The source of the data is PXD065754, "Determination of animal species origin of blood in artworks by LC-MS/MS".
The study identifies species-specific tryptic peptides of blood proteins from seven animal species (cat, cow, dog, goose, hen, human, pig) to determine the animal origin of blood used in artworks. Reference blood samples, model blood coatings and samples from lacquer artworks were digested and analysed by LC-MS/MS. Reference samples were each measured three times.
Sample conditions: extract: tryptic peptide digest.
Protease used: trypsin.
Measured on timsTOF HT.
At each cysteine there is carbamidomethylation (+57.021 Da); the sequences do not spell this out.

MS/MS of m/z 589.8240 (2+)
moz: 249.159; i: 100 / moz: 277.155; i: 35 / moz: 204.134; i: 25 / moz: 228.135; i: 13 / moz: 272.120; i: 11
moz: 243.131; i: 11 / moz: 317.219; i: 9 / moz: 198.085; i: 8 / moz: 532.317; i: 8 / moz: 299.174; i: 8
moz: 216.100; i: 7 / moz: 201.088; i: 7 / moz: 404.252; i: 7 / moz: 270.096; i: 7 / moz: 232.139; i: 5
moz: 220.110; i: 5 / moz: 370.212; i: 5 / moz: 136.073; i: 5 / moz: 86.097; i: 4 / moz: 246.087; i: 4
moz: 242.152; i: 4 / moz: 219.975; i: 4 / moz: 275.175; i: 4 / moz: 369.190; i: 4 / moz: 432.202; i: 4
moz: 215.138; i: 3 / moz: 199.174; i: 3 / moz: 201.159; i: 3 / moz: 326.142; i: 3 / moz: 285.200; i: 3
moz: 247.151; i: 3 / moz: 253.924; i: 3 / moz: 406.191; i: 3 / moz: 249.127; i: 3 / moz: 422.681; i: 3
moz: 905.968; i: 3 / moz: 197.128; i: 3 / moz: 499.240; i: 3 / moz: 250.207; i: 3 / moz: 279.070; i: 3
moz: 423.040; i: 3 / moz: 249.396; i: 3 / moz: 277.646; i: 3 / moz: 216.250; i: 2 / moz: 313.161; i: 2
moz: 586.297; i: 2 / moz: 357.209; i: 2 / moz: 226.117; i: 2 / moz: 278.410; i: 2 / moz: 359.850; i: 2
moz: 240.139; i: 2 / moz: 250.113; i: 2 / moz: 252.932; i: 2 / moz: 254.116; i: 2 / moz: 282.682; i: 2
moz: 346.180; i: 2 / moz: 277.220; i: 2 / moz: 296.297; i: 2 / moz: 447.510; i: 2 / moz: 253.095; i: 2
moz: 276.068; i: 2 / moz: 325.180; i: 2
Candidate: YLEAAVQSLGK
Posterior probability: 99%
Mods: none
Monoisotopic mass: 1177.6343 Da
Mass error: -0.7 ppm
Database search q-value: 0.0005
Source protein: Fetuin B (A0A8B9D1K0)
Position in protein: 164-174
Neutral mass: 1177.633 Da
Assigned peaks: immonium L/I = 86.10 | immonium Y = 136.07 | int. EA = 201.09 | y2 = 204.13 | int. QS = 216.10 | int. VQ = 228.14 | int. AAV = 242.15 | a2 = 249.16 | b2 = 277.16 | int. AVQ = 299.17 | y3 = 317.22 | int. AAVQ = 370.21 | y4 = 404.25 | b3 = 406.19 | y5 = 532.32